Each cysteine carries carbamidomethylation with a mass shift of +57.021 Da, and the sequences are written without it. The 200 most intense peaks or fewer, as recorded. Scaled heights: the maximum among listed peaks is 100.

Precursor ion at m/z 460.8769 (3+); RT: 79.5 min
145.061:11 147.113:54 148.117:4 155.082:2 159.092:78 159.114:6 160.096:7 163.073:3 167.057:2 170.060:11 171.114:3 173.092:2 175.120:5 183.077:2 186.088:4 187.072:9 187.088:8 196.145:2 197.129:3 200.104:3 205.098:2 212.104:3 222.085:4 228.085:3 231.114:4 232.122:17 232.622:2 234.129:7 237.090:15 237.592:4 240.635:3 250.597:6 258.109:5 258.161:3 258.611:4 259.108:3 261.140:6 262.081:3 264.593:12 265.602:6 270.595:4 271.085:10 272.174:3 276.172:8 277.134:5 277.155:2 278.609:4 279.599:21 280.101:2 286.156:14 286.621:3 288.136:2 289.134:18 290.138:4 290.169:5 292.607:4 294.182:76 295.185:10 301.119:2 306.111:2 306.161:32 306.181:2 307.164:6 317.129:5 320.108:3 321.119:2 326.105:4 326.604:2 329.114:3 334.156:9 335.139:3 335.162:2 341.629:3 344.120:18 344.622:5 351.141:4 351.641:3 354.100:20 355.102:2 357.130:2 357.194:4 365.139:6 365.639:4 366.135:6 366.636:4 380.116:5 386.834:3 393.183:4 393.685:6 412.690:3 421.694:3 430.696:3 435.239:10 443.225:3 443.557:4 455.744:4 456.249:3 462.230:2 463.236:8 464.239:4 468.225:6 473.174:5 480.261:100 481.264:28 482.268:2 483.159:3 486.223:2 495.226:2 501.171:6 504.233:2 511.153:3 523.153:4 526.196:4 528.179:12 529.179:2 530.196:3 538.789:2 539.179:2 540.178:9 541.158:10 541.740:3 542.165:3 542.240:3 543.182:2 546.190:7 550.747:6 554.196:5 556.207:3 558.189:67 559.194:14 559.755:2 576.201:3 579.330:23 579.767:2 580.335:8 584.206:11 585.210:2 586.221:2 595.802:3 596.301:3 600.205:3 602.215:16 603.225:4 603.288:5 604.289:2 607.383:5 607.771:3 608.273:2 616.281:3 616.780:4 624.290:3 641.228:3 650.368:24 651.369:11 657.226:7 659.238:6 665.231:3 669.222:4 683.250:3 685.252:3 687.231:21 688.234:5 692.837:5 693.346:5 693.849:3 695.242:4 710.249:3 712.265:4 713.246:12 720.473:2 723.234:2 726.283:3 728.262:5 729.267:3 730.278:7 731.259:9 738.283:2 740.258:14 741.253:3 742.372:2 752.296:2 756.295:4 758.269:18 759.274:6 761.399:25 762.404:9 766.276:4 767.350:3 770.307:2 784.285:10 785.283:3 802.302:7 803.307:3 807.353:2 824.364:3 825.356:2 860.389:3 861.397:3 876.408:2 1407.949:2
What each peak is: 147.113 (y1), 294.182 (y2), 480.261 (y3), 240.635 (y3 2+), 579.330 (y4), 290.169 (y4 2+), 650.368 (y5), 860.389 (y7), 430.696 (y7 2+), 504.233 (y8 2+), 145.061 (b2), 731.259 (b7), 802.302 (b8), 276.172 (y2-H2O), 277.155 (y2-NH3), 463.236 (y3-NH3), 232.122 (y3-NH3 2+), 393.183 (y6-H2O 2+), 421.694 (y7-H2O 2+), 495.226 (y8-H2O 2+), 559.755 (y9-NH3 2+), 713.246 (b7-H2O), 784.285 (b8-H2O), 357.194 (int. AVW), 159.092 (imm. W), 148.117 (y1 isotope), 160.096 (imm. W isotope), 232.622 (y3-NH3 2+ isotope), 295.185 (y2 isotope), 464.239 (y3-NH3 isotope), 481.264 (y3 isotope), 482.268 (y3 2nd isotope), 580.335 (y4 isotope), 651.369 (y5 isotope), 785.283 (b8-H2O isotope), 803.307 (b8 isotope)
Suggested sequence: SGTQFGEAVWFK and an aluminium ion in place of three protons (+23.958 Da), position not fixed by the fragments (confidence 0.90)

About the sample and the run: organism=Chlamydomonas reinhardtii. Peptides were produced with trypsin as the protease. Instrument of acquisition: Orbitrap Exploris 480.